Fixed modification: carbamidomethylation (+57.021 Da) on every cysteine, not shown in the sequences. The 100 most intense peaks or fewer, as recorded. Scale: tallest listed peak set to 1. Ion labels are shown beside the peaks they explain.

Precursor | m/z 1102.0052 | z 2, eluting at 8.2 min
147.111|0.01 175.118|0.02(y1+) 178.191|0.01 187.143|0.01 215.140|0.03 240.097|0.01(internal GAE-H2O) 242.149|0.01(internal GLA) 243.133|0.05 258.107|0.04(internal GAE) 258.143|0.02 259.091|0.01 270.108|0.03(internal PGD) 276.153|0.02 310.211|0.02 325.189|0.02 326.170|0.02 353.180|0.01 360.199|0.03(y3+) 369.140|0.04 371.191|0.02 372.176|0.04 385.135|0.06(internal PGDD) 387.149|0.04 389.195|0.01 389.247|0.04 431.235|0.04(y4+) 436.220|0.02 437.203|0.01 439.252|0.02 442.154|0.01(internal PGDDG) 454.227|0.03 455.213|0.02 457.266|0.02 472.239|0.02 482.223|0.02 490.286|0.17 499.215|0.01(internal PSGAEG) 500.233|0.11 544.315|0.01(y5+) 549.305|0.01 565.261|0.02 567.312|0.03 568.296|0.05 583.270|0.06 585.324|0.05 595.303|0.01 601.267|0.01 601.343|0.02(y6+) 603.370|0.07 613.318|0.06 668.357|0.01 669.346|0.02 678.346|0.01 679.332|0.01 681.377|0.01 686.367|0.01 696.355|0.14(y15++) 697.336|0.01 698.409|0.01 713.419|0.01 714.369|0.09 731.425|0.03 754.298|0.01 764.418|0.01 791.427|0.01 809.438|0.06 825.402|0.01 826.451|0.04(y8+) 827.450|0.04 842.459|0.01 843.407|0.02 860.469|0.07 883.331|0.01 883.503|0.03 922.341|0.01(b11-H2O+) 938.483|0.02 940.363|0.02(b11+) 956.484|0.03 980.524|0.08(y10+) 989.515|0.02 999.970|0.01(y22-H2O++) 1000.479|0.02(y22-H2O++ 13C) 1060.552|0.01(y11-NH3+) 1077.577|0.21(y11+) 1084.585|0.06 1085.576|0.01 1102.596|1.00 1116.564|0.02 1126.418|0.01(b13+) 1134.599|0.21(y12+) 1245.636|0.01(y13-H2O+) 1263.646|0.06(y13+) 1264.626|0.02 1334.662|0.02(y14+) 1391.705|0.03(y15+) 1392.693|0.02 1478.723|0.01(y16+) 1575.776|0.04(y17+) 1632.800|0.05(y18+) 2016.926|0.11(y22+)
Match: GEPGDDGPSGAEGPPGPQGLAGQR (99%)
Modified residues: none
Elemental formula: C90H139N29O36
Error: +1.0 ppm
Intensity explained: 32%
Neutral mass: 2201.996 Da

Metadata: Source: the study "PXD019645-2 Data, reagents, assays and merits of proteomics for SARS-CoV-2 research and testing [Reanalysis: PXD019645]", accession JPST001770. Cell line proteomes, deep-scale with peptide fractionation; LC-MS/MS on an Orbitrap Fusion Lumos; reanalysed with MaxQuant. enzyme=trypsin. The mass spectrometer was Orbitrap Fusion Lumos.